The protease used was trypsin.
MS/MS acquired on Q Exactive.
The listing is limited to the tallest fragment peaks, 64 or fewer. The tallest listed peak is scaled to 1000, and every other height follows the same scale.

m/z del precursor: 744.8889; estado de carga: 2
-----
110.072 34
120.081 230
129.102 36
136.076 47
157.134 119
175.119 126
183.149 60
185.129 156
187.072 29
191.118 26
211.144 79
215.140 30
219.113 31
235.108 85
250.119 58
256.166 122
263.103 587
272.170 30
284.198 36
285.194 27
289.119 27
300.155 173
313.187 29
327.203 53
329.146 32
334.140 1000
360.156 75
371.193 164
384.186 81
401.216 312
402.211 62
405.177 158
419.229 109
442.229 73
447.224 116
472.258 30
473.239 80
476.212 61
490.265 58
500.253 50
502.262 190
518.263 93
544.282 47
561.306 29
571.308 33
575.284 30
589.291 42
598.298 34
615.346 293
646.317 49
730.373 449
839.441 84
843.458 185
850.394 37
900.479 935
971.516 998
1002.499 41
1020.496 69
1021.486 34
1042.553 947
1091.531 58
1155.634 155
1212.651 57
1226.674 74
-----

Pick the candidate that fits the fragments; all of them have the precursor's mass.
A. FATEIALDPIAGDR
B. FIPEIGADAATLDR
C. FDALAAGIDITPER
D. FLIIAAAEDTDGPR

It's C: FDALAAGIDITPER.

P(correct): 0.99
Assigned peaks:
m/z 334.140: b3
m/z 971.516: y9
m/z 1042.553: y10
m/z 900.479: y8
m/z 263.103: b2
m/z 730.373: y6
m/z 401.216: y3
m/z 615.346: y5
m/z 120.081: immonium F
m/z 502.262: y4
m/z 843.458: y7
m/z 300.155: int(DAL)
m/z 371.193: int(DALA)
m/z 185.129: int(AL)
m/z 1155.634: y11
m/z 175.119: y1
m/z 256.166: int(ALA)
m/z 157.134: int(AL-CO)
m/z 447.224: b4
m/z 419.229: a4
m/z 518.263: b5
m/z 235.108: a2
m/z 384.186: y3-NH3
m/z 1226.674: y12
m/z 442.229: y8-NH3++
m/z 490.265: a5
m/z 327.203: int(ALAA)
m/z 500.253: b5-H2O
m/z 646.317: b7
m/z 215.140: int(IT)
m/z 187.072: int(DA)
m/z 313.187: int(LAAG)